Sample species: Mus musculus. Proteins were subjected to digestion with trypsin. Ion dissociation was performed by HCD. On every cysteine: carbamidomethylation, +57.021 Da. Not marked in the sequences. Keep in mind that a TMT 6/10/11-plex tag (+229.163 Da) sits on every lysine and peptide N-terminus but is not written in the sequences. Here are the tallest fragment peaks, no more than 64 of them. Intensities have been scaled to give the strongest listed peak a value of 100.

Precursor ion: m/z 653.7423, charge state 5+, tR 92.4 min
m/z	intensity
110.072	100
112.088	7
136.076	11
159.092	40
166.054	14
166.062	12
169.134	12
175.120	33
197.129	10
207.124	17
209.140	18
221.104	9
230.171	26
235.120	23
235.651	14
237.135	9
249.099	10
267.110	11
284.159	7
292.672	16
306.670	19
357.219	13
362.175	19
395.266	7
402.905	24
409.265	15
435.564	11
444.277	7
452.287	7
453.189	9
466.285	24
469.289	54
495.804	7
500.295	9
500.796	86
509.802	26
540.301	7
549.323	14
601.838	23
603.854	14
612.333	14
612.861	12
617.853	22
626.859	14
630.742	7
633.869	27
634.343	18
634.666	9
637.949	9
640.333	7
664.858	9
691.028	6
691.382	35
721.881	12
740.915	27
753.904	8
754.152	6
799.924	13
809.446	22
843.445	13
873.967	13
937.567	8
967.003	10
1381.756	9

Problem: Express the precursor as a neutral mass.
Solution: The expression (m/z − 1.00728) × 5 evaluates to 3263.675 Da.

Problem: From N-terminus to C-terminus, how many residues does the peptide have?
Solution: The peptide has 20 residues.

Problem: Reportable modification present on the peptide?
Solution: Yes, the peptide carries phosphorylation on S5.

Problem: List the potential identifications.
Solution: TKENS[+79.9663]PHWEHVDLTDIYKER, 99%

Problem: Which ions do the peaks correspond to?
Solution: 110.072 is imm. H, 112.088 is imm. R-NH3, 136.076 is imm. Y, 159.092 is imm. W, 175.120 is y1, 207.124 is int(PH-CO), 209.140 is int(HV-CO), 230.171 is cleaved tag, 235.120 is int(PH), 237.135 is int(HV), 249.099 is int(EH-H2O), 267.110 is int(EH), 409.265 is b3^2, 453.189 is int(HWE), 466.285 is b4^2, 469.289 is y5^2, 500.796 is b5-H3PO4^2, 549.323 is b6-H3PO4^2, 617.853 is b7-H3PO4^2, 633.869 is y8^2, 691.382 is y9^2, 740.915 is y10^2, 809.446 is y11^2, 873.967 is y12^2, 937.567 is y5, 967.003 is y13^2, 1381.756 is y9

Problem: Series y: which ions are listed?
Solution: y1, y5, y8, y9, y10, y11, y12 and y13.